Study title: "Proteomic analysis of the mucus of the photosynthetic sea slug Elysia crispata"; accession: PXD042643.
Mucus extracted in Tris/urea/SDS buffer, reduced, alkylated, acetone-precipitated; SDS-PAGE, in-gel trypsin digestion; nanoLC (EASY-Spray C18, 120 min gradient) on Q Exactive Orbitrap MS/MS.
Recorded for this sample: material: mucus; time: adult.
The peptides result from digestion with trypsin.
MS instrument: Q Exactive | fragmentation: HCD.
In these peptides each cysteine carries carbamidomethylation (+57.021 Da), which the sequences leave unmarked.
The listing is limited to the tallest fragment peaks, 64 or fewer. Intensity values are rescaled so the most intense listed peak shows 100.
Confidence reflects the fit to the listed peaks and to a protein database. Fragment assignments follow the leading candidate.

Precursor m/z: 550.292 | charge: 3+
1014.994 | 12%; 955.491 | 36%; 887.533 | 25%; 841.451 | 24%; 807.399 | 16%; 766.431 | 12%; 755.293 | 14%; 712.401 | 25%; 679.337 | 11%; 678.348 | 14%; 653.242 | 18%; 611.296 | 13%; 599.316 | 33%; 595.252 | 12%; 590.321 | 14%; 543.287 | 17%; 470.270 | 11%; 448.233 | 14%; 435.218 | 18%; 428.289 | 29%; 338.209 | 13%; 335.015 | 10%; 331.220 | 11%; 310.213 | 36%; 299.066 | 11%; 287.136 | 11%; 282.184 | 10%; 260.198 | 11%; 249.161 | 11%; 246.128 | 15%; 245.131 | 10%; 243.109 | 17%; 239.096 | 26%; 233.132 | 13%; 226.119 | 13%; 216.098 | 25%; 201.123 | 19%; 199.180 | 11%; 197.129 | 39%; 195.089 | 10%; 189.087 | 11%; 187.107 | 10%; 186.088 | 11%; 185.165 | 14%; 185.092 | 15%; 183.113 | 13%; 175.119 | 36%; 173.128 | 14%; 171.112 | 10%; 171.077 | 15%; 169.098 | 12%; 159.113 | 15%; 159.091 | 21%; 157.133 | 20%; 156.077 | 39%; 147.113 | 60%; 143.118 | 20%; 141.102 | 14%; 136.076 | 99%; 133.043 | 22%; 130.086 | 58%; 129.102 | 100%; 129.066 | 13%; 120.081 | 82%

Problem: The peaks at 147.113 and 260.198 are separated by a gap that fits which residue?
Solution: The distance between the peaks is 113.085, which fits the residue mass of leucine or isoleucine (L/I), 113.084.

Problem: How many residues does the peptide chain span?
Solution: 14 residues.

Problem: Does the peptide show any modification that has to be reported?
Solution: No.

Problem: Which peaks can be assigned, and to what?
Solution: 147.113 [y1] | 260.198 [y2] | 428.289 [y4] | 470.270 [b4] | 599.316 [b5] | 712.401 [b6] | 841.451 [b7] | 955.491 [b8] | 611.296 [b10^2] | 129.102 [y1-18] | 130.086 [y1-17] | 282.184 [internal PAI]

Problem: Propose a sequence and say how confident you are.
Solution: RLEAELENHEPAIK
Conf.: high
Other candidates: -

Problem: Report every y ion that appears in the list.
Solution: y1, y2 and y4.

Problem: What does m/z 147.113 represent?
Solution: The peak at m/z 147.113 is y1: the last residue (K), charge 1+.